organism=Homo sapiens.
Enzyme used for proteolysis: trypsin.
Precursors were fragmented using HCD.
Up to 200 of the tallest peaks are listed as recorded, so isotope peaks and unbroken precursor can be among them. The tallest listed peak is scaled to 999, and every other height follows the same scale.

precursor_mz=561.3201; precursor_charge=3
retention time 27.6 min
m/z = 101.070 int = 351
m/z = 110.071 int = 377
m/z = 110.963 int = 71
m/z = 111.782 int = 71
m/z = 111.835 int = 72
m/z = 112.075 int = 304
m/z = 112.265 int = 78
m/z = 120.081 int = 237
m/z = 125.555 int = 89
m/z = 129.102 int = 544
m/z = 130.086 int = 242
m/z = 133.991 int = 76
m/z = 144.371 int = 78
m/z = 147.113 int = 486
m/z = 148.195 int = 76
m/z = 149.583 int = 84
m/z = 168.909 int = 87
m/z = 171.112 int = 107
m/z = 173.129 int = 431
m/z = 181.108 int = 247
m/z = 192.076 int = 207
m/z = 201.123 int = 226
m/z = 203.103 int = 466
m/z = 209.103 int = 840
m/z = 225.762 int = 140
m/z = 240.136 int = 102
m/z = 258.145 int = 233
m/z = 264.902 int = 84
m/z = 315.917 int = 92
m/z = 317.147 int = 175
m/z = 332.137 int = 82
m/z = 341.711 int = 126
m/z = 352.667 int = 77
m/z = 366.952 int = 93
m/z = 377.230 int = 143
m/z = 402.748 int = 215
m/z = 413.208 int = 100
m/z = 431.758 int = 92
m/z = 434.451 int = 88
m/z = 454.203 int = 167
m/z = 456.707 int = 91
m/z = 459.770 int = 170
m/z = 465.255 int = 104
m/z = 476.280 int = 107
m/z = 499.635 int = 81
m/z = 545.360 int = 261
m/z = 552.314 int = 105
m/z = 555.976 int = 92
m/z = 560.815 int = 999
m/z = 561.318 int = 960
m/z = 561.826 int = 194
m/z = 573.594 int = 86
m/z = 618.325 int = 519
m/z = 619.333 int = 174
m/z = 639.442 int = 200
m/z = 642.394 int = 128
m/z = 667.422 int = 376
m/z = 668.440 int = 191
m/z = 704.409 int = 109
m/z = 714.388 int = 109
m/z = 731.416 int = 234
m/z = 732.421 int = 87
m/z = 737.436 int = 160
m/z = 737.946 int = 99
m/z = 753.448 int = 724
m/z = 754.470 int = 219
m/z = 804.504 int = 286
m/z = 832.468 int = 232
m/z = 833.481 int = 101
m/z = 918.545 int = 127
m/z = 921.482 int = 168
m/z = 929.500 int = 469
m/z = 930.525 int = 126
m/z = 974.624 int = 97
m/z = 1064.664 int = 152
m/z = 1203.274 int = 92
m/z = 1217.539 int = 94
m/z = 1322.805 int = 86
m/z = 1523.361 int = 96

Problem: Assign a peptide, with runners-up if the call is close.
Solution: AHIRFKPTLSQQQK - 99%

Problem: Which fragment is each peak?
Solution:
101.070: imm. Q
110.071: imm. H
120.081: imm. F
129.102: y1-H2O+
130.086: y1-NH3+
147.113: y1+
181.108: a2+
209.103: b2+
258.145: y2-NH3+
377.230: b6++
465.255: y8++
476.280: b8++
545.360: int IRFK
561.318: p+++
618.325: y5+
619.333: y5+ iso1
704.409: b12++
714.388: y6-NH3+
731.416: y6+
732.421: y6+ iso1
737.436: y12++
753.448: b6+
832.468: y7+
929.500: y8+

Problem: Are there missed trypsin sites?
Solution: The peptide has 1, after R4.

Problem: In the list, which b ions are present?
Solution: b2, b6, b8 and b12.

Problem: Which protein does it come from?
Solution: Inter-alpha-trypsin inhibitor heavy chain H4 (ITIH4, Q14624), residues 211 to 224.